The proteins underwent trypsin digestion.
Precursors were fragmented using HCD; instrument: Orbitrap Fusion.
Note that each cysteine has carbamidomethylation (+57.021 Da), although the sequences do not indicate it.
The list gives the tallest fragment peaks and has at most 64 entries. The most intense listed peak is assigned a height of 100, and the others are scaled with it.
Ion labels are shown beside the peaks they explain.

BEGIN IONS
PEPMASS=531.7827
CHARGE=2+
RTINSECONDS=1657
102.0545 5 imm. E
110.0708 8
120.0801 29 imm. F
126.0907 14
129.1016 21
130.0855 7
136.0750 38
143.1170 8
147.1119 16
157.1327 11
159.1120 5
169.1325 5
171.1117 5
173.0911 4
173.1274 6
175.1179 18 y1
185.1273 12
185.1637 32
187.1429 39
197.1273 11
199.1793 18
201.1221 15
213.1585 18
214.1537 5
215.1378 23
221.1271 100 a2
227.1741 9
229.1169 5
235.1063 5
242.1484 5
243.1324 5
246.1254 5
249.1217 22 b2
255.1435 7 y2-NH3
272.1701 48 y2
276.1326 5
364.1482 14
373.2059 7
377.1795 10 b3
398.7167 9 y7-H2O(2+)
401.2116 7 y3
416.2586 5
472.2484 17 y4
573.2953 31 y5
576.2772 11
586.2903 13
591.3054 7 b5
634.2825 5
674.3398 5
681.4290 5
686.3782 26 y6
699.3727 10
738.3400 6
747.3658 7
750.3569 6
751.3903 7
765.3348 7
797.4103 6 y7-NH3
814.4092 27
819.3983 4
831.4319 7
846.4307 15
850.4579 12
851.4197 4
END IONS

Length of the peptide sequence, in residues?
9 residues long.

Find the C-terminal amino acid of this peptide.
Arginine [R].

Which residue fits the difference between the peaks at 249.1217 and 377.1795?
For a gap of 128.0578, the match is glutamine (Q), with residue mass 128.0586.

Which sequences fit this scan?
1) TFQLTAEPR	99%

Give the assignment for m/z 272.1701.
mz=272.1701; ion=y2; description=the last 2 residues (PR), charge 1+